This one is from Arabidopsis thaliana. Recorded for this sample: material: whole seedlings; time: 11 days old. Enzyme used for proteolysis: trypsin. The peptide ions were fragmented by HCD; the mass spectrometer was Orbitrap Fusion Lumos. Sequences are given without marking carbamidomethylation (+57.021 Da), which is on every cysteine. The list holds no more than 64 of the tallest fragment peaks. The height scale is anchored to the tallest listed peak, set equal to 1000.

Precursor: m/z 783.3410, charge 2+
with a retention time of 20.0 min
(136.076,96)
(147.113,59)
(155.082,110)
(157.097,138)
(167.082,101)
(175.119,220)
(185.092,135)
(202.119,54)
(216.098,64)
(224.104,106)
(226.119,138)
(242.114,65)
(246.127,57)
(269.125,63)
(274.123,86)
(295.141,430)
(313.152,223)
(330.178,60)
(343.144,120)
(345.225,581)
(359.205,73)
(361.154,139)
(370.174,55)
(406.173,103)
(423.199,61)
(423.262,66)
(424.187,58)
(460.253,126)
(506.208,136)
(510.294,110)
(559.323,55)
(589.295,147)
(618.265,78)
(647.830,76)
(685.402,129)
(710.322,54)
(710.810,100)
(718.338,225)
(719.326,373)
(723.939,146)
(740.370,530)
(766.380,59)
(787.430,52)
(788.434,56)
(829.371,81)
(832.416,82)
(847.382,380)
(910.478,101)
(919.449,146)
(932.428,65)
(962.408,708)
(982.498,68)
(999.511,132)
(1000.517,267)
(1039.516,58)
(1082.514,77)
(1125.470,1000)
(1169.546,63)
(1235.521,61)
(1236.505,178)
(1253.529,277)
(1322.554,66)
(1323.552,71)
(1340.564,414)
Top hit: AGPSQYDEEEDGIR (99%)
Chemical formula: C64H96N18O28; Monoisotopic mass: 1564.6641 Da; Intensity explained: 62%; Backbone bonds with an ion: 10 of 13; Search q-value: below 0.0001; From protein: Uncharacterized protein At1g63310 (At1g63310, Q9C8T5); Position in protein: 38-51; Species: Arabidopsis thaliana; Observed mass: 1564.667 Da; Residues the ladder does not order: A1-P3, G12-I13
Assignments:
y1 175.119
y3 345.225
y4 460.253
y5 589.295
y6 718.338
y7 847.382
y8 962.408
y9 1125.470
y10 1253.529
y11 1340.564
b3 226.119
b4 313.152
y7-18 829.371
y10-18 1235.521
y10-17 1236.505
y10-18(2+) 618.265
y11-18 1322.554
b4-18 295.141
b5-18 423.199
int(GP) 155.082
int(PS-28) 157.097
int(PS-18) 167.082
int(PS) 185.092
int(SQ) 216.098
int(GPS-18) 224.104
int(GPS) 242.114
int(GPSQ) 370.174
imm Y 136.076
y11-18 M+1 1323.552